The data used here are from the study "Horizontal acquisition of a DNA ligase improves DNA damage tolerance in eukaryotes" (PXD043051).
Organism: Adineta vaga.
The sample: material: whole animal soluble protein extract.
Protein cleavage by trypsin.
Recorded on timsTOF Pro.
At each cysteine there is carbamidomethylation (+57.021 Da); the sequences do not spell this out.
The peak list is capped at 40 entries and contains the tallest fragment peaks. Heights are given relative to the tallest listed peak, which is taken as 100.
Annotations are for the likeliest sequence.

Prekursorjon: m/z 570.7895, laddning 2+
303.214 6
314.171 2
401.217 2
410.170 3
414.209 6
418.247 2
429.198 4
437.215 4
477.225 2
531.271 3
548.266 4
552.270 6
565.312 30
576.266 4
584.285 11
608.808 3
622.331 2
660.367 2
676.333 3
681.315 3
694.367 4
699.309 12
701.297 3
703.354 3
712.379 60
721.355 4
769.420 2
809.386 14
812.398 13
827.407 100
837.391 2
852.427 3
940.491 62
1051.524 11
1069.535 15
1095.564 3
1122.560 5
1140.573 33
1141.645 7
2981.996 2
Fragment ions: y2 +RK = 303.214; y3 +D = 418.247; y4 +F = 565.312; y5 +F = 712.379; y6 +D = 827.407; y6(2+) = 414.209; y7 +I = 940.491; y8 +E = 1069.535; b3 +AEI = 314.171; b4 +D = 429.198; b5 +F = 576.266; y3-NH3 = 401.217; y5-H2O = 694.367; y8-H2O = 1051.524; p = 1140.573; int(DFF) = 410.170
Suggested sequence: AEIDFFDRK
Conf.: 0.99
Modifications: none
Elemental formula: C52H77N13O16
Calculated monoisotopic mass: 1139.5611 Da
Share of listed intensity explained: 75%
Bond coverage: 7 of 8
Neutral mass: 1139.564 Da